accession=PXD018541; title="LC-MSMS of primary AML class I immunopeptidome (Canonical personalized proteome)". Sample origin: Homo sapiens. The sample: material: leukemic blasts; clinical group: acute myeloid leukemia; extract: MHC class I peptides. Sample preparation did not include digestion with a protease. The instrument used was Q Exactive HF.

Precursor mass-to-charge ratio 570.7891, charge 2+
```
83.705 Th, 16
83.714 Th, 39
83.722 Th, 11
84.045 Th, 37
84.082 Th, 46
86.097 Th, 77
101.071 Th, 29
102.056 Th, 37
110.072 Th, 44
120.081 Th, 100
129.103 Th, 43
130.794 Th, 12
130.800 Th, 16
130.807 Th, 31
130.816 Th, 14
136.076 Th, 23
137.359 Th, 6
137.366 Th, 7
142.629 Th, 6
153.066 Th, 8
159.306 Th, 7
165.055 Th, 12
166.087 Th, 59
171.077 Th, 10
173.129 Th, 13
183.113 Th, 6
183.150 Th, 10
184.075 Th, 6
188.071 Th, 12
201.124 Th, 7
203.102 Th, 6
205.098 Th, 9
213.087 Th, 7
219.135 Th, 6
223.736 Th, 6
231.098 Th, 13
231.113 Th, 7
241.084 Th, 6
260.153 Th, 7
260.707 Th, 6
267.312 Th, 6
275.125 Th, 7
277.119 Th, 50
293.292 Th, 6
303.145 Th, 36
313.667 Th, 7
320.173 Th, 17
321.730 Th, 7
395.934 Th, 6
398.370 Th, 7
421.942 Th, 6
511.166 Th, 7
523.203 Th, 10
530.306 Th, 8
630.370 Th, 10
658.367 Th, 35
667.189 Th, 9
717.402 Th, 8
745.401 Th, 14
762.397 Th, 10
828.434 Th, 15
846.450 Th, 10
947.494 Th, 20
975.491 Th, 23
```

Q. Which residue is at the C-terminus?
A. Phenylalanine, written F.

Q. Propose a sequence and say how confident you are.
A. YRPLQSTEF, near certain, 99%

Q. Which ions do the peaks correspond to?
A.
| m/z | ion |
|---|---|
| 166.09 | y1 |
| 320.17 | b2 |
| 530.31 | b4 |
| 658.37 | b5 |
| 745.40 | b6 |
| 846.45 | b7 |
| 975.49 | b8 |
| 277.12 | y2-H2O |
| 303.15 | b2-NH3 |
| 828.43 | b7-H2O |
| 630.37 | a5 |
| 717.40 | a6 |
| 947.49 | a8 |
| 203.10 | int TE-CO |
| 213.09 | int TE-H2O |
| 231.10 | int TE |
| 84.05 | imm. E-H2O |
| 86.10 | imm. L/I |
| 101.07 | imm. Q |
| 102.06 | imm. E |
| 120.08 | imm. F |
| 136.08 | imm. Y |

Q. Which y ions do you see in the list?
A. y1.

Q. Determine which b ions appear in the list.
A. b2, b4, b5, b6, b7 and b8.

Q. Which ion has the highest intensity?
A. At m/z 120.081: imm. F, corresponding to the immonium ion of phenylalanine.

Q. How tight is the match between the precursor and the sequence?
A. The calculated m/z equals 570.7878; accordingly, the error equals +2.2 ppm.